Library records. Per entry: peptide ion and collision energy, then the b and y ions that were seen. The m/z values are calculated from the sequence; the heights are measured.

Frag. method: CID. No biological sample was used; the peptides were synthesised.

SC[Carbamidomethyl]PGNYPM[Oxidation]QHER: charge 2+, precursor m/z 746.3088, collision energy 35
• 441.220:2 [y3]
• 516.187:1 [b5]
• 545.740:2 [y8²⁺]
• 569.279:2 [y4]
• 622.777:100 [y10²⁺]
• 679.250:7 [b6]
• 702.793:2 [y11²⁺]
• 813.367:26 [y6]
• 976.431:9 [y7]
• 1090.474:2 [y8]
• 1147.495:1 [y9]
• 1188.456:1 [b10]
• 1244.548:14 [y10]

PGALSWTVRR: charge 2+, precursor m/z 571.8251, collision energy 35
• 175.119:31 [y1]
• 226.119:61 [b3]
• 331.220:5 [y2]
• 339.203:23 [b4]
• 359.211:4 [y5²⁺]
• 402.727:12 [y6²⁺]
• 426.235:13 [b5]
• 430.288:9 [y3]
• 459.269:15 [y7²⁺]
• 484.769:10 [b9²⁺]
• 494.788:15 [y8²⁺]
• 523.299:29 [y9²⁺]
• 531.336:19 [y4]
• 612.314:9 [b6]
• 713.362:5 [b7]
• 717.415:19 [y5]
• 804.448:19 [y6]
• 812.430:10 [b8]
• 917.532:5 [y7]
• 968.531:100 [b9]
• 988.569:2 [y8]
• 1045.590:3 [y9]

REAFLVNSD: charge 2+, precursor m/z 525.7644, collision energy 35
• 221.077:16 [y2]
• 286.151:2 [b2]
• 335.120:35 [y3]
• 357.188:4 [b3]
• 358.708:4 [b6²⁺]
• 415.730:17 [b7²⁺]
• 434.188:18 [y4]
• 459.246:100 [b8²⁺]
• 504.257:15 [b4]
• 547.272:10 [y5]
• 617.341:37 [b5]
• 694.341:3 [y6]
• 716.409:81 [b6]
• 765.378:1 [y7]
• 830.452:35 [b7]
• 917.484:5 [b8]

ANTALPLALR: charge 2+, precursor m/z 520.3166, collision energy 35
• 175.119:10 [y1]
• 186.087:7 [b2]
• 285.192:1 [y5²⁺]
• 287.135:10 [b3]
• 288.203:7 [y2]
• 341.734:3 [y6²⁺]
• 358.172:11 [b4]
• 359.240:8 [y3]
• 377.253:2 [y7²⁺]
• 427.777:7 [y8²⁺]
• 471.256:49 [b5]
• 472.324:14 [y4]
• 568.309:3 [b6]
• 569.377:100 [y5]
• 681.393:2 [b7]
• 682.461:35 [y6]
• 752.430:3 [b8]
• 753.498:18 [y7]
• 854.546:16 [y8]
• 865.514:7 [b9]

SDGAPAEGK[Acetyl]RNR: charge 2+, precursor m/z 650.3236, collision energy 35
• 485.265:2 [y8²⁺]
• 549.294:100 [y10²⁺]
• 672.390:2 [y5]

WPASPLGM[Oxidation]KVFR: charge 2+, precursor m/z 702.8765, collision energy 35
• 284.139:6 [b2]
• 322.187:6 [y2]
• 355.176:15 [b3]
• 421.256:4 [y3]
• 442.208:17 [b4]
• 482.276:13 [y8²⁺]
• 525.792:19 [y9²⁺]
• 539.261:4 [b5]
• 549.351:4 [y4]
• 561.310:19 [y10²⁺]
• 609.837:100 [y11²⁺]
• 615.821:4 [b11²⁺]
• 652.345:9 [b6]
• 696.386:2 [y5]
• 709.367:2 [b7]
• 753.408:9 [y6]
• 856.402:4 [b8]
• 866.492:6 [y7]
• 963.544:79 [y8]
• 1050.576:32 [y9]
• 1083.566:4 [b10]
• 1121.614:25 [y10]
• 1218.666:4 [y11]
• 1230.634:6 [b11]

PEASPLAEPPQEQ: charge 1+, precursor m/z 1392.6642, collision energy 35
• 501.230:4 [y4]
• 598.283:100 [y5]
• 666.346:2 [b7]
• 727.326:3 [y6]
• 795.388:11 [b8]
• 798.363:2 [y7]
• 892.441:3 [b9]
• 1008.500:18 [y9]
• 1095.532:4 [y10]
• 1117.552:6 [b11]
• 1166.569:2 [y11]
• 1246.595:27 [b12]

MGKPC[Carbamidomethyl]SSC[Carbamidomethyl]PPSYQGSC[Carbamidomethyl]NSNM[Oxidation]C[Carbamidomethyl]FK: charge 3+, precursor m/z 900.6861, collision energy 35
• 294.181:10 [y2]
• 317.164:8 [b3]
• 374.659:8 [b7²⁺]
• 401.665:5 [y6²⁺]
• 414.217:15 [b4]
• 454.212:25 [y3]
• 454.675:10 [b8²⁺]
• 503.201:8 [b9²⁺]
• 538.702:15 [y8²⁺]
• 551.728:10 [b10²⁺]
• 574.248:20 [b5]
• 582.218:5 [y9²⁺]
• 595.244:10 [b11²⁺]
• 601.247:22 [y4]
• 610.728:20 [y10²⁺]
• 661.280:15 [b6]
• 674.758:38 [y11²⁺]
• 676.775:22 [b12²⁺]
• 715.290:27 [y5]
• 740.805:35 [b13²⁺]
• 748.312:22 [b7]
• 756.289:52 [y12²⁺]
• 769.315:50 [b14²⁺]
• 799.805:15 [y13²⁺]
• 802.322:50 [y6]
• 812.831:18 [b15²⁺]
• 848.332:52 [y14²⁺]
• 892.847:45 [b16²⁺]
• 908.342:58 [b8]
• 916.365:60 [y7]
• 949.868:20 [b17²⁺]
• 976.873:22 [y16²⁺]
• 1005.395:12 [b9]
• 1050.406:5 [b19²⁺]
• 1063.905:5 [y18²⁺]
• 1076.396:27 [y8]
• 1123.923:10 [b20²⁺]
• 1143.921:8 [y19²⁺]
• 1163.428:35 [y9]
• 1189.480:18 [b11]
• 1192.447:92 [y20²⁺]
• 1203.939:5 [b21²⁺]
• 1220.449:100 [y10]
• 1256.495:5 [y21²⁺]
• 1277.473:20 [b22²⁺]
• 1285.005:5 [y22²⁺]
• 1348.508:27 [y11]
• 1352.543:30 [b12]
• 1480.602:18 [b13]
• 1511.571:12 [y12]
• 1537.623:5 [b14]
• 1598.603:2 [y13]
• 1624.655:8 [b15]
• 1792.709:2 [y15]

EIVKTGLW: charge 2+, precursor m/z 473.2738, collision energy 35
• 205.097:100 [y1]
• 243.134:9 [b2]
• 318.181:17 [y2]
• 342.202:4 [b3]
• 352.211:26 [y6²⁺]
• 371.229:2 [b7²⁺]
• 375.203:18 [y3]
• 408.753:2 [y7²⁺]
• 476.250:4 [y4]
• 571.345:1 [b5]
• 604.345:98 [y5]
• 703.414:36 [y6]
• 741.451:12 [b7]

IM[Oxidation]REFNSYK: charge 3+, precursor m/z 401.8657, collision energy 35
• 147.113:4 [y1]
• 261.127:2 [b2]
• 273.639:3 [b4²⁺]
• 310.176:2 [y2]
• 329.663:1 [y5²⁺]
• 347.173:5 [b5²⁺]
• 397.208:2 [y3]
• 447.711:2 [b7²⁺]
• 472.235:27 [y7²⁺]
• 511.251:12 [y4]
• 529.242:4 [b8²⁺]
• 546.270:100 [b4]
• 658.320:2 [y5]
• 693.339:1 [b5]

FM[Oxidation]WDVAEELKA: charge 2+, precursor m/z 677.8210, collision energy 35
• 218.150:6 [y2]
• 295.111:17 [b2]
• 331.234:5 [y3]
• 460.277:10 [y4]
• 481.190:7 [b3]
• 589.319:12 [y5]
• 596.217:9 [b4]
• 604.287:6 [y10²⁺]
• 633.297:6 [b10²⁺]
• 660.356:32 [y6]
• 695.286:10 [b5]
• 759.425:15 [y7]
• 766.323:7 [b6]
• 874.452:27 [y8]
• 895.365:9 [b7]
• 1024.408:11 [b8]
• 1060.531:100 [y9]
• 1137.492:28 [b9]